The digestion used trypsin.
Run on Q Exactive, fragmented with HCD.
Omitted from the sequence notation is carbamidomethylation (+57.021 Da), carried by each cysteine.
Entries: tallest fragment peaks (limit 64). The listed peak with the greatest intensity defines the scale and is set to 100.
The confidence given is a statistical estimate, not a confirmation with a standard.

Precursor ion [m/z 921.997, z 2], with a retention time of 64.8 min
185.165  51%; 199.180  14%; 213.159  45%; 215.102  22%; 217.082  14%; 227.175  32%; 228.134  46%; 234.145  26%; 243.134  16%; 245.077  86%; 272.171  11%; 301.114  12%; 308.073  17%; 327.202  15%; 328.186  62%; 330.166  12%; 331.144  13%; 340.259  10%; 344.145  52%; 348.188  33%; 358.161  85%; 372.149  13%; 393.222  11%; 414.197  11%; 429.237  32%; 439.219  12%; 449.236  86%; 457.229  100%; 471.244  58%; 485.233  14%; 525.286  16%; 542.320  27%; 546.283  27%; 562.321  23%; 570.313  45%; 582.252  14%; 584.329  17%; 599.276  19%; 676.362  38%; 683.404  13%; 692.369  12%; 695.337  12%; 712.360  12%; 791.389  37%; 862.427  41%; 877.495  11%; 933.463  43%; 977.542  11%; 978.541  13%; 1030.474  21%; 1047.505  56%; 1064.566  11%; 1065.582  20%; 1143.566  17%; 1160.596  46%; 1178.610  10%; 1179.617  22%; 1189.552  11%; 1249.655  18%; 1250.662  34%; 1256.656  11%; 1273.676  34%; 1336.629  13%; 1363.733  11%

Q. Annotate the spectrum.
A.
234.145 → y2 +SK
348.188 → y3 +N
449.236 → y4 +T
562.321 → y5 +I
676.362 → y6 +N
791.389 → y7 +D
862.427 → y8 +A
933.463 → y9 +A
1047.505 → y10 +N
1160.596 → y11 +L
1273.676 → y12 +L
213.159 → b2 +IV
328.186 → b3 +D
457.229 → b4 +E
570.313 → b5 +I
683.404 → b6 +L
1030.474 → y10-NH3
1143.566 → y11-NH3
1256.656 → y12-NH3
439.219 → b4-H2O
185.165 → a2
429.237 → a4
542.320 → a5
199.180 → internal IL-CO
215.102 → internal VD
217.082 → internal DE-CO
227.175 → internal IL
228.134 → internal LN
243.134 → internal EI
245.077 → internal DE
301.114 → internal ADN
340.259 → internal ILL
344.145 → internal VDE
358.161 → internal DEI
372.149 → internal NAAD
414.197 → internal ADNI
471.244 → internal DEIL

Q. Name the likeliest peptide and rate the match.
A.
1. IVDEILLNAADNITNSK: firm, 99%

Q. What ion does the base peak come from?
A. Ion b4 is the peak at m/z 457.229: the first 4 residues (IVDE), charge 1+.

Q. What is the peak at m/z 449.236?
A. Ion y4 is the peak at m/z 449.236: the last 4 residues (TNSK), charge 1+.